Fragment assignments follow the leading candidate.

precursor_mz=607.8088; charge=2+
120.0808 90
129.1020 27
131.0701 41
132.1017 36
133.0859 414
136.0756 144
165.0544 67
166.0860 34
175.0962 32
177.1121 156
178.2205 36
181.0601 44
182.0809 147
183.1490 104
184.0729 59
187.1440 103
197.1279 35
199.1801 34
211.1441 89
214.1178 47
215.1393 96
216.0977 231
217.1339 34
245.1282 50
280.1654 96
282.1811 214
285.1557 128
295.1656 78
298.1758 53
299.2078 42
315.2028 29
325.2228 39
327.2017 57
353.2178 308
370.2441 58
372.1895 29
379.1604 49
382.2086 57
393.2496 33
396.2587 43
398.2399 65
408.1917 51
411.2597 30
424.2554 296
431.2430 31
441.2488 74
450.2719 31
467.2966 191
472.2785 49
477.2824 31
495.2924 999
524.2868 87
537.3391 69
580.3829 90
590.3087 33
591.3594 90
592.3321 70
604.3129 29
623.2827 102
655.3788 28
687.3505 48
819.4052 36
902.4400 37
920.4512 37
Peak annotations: 182.0809 y1, 295.1656 y2, 592.3321 y5, 216.0977 b2, 379.1604 b3, 623.2827 b5, 819.4052 b7, 920.4512 b8, 902.4400 b8-H2O, 120.0808 imm. F, 136.0756 imm. Y
Best hit: SQYPFPVTLY
Est. probability: 99%
Theoretical neutral mass: 1213.6019 Da | Precursor error: +0.9 ppm | Bonds covered: 6 of 9 | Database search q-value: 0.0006 | Precursor neutral mass: 1213.603 Da | Order taken from the database: S1-Q2, P4-F5, P6-V7

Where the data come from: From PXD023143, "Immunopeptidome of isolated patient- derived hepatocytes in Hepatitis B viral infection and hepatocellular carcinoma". The sample under study is from Homo sapiens. The sample: extract: HLA-I bound peptides (immunoprecipitation). The spectra come from peptides that were not subjected to protease digestion. The mass spectrometer used was Orbitrap Fusion Lumos, with HCD as the fragmentation method.